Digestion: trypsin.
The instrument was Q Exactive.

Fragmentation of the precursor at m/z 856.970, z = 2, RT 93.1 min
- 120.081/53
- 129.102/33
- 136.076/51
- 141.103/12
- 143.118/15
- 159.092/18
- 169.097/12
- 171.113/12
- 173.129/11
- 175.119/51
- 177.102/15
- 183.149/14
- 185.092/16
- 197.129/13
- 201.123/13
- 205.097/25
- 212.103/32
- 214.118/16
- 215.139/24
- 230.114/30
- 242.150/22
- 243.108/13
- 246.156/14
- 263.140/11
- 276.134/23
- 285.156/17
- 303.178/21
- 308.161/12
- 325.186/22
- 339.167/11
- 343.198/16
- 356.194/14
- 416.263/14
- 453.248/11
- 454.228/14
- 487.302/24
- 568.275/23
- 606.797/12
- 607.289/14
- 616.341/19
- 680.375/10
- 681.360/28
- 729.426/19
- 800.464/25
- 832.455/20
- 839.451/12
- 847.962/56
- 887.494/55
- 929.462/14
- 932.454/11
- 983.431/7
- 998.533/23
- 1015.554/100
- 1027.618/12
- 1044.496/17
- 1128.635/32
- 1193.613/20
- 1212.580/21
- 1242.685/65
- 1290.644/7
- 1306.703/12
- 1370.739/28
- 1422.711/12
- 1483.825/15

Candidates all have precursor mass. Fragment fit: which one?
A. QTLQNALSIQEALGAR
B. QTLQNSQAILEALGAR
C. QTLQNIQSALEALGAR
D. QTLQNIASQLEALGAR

C (QTLQNIQSALEALGAR).

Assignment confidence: near certain
Assignments:
- int. LG-CO, 143.118
- int. LG, 171.113
- y1, 175.119
- int. TL-H2O, 197.129
- b2-H2O, 212.103
- int. TL, 215.139
- b2, 230.114
- int. LQ, 242.150
- int. QN, 243.108
- y2, 246.156
- y3, 303.178
- b3-H2O, 325.186
- b3, 343.198
- int. LQN, 356.194
- y4, 416.263
- b4-H2O, 453.248
- b4-NH3, 454.228
- y5, 487.302
- b5-NH3, 568.275
- y6, 616.341
- b6-H2O, 680.375
- b6-NH3, 681.360
- y7, 729.426
- y8, 800.464
- precursor-H2O(2+), 847.962
- y9, 887.494
- y10-NH3, 998.533
- y10, 1015.554
- y11, 1128.635
- y12, 1242.685
- y13, 1370.739
- y14, 1483.825